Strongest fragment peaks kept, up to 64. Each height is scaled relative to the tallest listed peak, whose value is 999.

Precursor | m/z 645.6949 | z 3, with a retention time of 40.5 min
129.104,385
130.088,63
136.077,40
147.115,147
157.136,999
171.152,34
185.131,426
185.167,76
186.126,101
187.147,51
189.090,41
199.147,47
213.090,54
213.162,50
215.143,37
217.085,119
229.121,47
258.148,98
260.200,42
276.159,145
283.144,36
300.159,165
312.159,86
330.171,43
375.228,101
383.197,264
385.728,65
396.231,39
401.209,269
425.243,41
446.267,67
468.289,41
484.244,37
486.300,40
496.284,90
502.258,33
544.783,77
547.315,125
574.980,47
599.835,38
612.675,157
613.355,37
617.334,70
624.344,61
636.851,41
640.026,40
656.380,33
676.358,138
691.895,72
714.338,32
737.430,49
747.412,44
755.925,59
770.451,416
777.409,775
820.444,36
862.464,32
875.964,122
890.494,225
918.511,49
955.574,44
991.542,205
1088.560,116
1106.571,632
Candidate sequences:
  VLT[Dehydrated]EQALNEGKPANIVEK - 80%
  VLTE[Dehydrated]QALNEGKPANIVEK - 10%
Localization is not certain.
Protein: Elongation factor Ts (tsf, A0AAW8RBL8) | Location: 208-225 | Taxon: Carnobacterium divergens | Neutral mass: 1934.063 Da
What each peak is (first sequence): 129.104 is y1-18, 130.088 is y1-17, 147.115 is y1, 185.167 is a2, 213.162 is b2, 258.148 is y2-18, 276.159 is y2, 283.144 is internal-PAN, 375.228 is y3, 385.728 is y7(2+), 396.231 is internal-PANI, 425.243 is b4, 574.980 is y16(3+), 599.835 is y11(2+), 612.675 is y17(3+), 624.344 is b6, 640.026 is parent-17(3+), 656.380 is y12(2+), 691.895 is y13(2+), 737.430 is b7, 747.412 is y14-17(2+), 755.925 is y14(2+), 770.451 is y7, 820.444 is y15(2+), 918.511 is y17(2+), 955.574 is y9

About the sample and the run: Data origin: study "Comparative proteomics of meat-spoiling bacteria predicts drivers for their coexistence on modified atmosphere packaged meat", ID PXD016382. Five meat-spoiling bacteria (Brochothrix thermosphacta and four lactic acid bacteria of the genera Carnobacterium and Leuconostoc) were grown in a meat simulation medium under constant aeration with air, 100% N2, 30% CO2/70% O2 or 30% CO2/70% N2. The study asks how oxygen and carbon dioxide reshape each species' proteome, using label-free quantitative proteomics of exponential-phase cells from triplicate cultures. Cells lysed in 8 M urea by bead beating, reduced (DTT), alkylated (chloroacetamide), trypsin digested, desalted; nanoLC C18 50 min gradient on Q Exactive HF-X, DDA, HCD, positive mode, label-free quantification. Sample conditions: material: bacterial cells; medium: meat simulation medium; time: exponential growth phase. Digestion enzyme: trypsin. MS/MS on Q Exactive HF-X, fragmentation by HCD.